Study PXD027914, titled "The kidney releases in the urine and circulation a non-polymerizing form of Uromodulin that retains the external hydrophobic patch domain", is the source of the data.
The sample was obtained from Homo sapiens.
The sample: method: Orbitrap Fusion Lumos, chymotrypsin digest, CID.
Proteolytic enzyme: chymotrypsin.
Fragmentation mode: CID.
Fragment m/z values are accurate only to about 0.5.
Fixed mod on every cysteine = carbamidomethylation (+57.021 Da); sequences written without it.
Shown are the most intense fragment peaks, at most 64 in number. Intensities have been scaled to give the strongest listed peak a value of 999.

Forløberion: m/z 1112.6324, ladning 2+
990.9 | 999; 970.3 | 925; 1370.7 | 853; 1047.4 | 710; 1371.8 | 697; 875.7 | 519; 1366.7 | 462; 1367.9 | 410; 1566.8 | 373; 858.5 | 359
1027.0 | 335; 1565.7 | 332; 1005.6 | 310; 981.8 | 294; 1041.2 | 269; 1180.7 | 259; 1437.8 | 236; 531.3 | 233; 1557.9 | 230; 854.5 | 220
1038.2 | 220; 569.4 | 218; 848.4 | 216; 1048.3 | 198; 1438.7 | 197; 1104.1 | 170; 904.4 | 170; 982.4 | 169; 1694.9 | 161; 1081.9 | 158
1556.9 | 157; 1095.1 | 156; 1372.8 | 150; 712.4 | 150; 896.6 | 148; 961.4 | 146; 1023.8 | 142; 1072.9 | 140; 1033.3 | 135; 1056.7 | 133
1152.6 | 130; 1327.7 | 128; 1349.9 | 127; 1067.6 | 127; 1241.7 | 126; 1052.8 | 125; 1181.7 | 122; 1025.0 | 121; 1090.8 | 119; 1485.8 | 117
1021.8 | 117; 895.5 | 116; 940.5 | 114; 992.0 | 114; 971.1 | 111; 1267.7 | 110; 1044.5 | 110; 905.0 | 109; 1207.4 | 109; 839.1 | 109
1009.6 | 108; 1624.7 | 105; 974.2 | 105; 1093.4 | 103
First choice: TALPVSVADGRISVAQGASKALL
Match confidence: very likely, 90%
Not ruled out: nothing close
Modified residues: none
Theoretical neutral mass: 2223.2587 Da
Precursor mass error: -3.8 ppm
Matched intensity: 57%
Protein: IgGFc-binding protein (FCGBP, Q9Y6R7)
Protein's organism: Homo sapiens
Observed mass: 2223.250 Da
Fragment assignments: 531.3 y(5), 569.4 b(6), 854.5 b(9), 858.5 y(9), 940.5 y(10)-NH3, 970.3 y(20)^2, 990.9 b(21)^2, 1027.0 y(21)^2, 1044.5 y(11), 1047.4 b(22)^2, 1067.6 b(11), 1180.7 b(12), 1181.7 b(12) iso1, 1267.7 b(13), 1366.7 b(14), 1367.9 b(14) iso1, 1370.7 y(14), 1371.8 y(14) iso1, 1437.8 b(15), 1438.7 b(15) iso1, 1485.8 y(15), 1556.9 y(16), 1565.7 b(16), 1566.8 b(16) iso1